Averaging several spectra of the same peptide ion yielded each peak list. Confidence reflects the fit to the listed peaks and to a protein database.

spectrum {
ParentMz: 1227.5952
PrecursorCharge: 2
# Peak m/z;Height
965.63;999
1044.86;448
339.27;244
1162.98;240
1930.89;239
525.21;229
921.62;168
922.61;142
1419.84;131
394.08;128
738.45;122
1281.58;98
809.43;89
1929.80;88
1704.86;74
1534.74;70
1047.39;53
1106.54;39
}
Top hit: IPGVSAPENNGTGSHDLAMNFGIR (prob. 0.60); or something else (prob. 0.40)
Interpreted peaks: 965.63: y18²⁺ | 1044.86: y20²⁺ | 339.27: a4 | 525.21: b6 | 921.62: y8 | 738.45: y14²⁺ | 1281.58: b14 | 1929.80: y18

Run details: The sample was obtained from Escherichia coli. Precursors were fragmented using HCD. The fragment scans are low resolution (about ±0.5 m/z).